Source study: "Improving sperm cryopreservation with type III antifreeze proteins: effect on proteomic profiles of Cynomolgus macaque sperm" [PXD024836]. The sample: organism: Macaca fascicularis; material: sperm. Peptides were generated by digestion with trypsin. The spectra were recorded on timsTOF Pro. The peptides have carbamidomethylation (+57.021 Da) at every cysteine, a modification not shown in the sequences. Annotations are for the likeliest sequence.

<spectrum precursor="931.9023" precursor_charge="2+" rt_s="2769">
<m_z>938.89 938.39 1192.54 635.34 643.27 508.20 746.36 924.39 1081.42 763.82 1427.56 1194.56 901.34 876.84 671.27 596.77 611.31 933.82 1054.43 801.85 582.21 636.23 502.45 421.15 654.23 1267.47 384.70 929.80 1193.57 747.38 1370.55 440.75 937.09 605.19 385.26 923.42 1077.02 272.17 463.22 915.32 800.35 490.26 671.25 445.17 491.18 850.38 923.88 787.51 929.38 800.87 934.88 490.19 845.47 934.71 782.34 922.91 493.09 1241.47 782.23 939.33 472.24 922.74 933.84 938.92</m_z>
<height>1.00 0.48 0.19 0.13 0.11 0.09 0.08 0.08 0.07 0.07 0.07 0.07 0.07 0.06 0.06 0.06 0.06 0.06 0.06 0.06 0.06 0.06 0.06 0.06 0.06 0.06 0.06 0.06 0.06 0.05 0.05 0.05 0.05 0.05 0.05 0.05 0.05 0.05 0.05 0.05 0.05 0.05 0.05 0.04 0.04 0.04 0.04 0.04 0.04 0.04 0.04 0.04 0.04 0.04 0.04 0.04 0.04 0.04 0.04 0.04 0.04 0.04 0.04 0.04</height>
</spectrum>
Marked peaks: 272.17 y(2) | 385.26 y(3) | 490.19 b(4)-H2O | 491.18 b(4)-NH3 | 508.20 b(4) | 596.77 y(9)^2 | 635.34 y(5) | 643.27 a(5) | 654.23 b(5)-NH3 | 671.27 b(5) | 850.38 y(13)^2 | 922.91 p-H2O^2 | 1192.54 y(9)
Possible identities: {"YTENYPCYHSYLPR": "probable, 90%"}
Error: -10.4 ppm
Share of listed intensity explained: 20%
Backbone bonds with an ion: 6 of 13
Measured neutral mass: 1861.790 Da
Peptide ends: one end was not made by the enzyme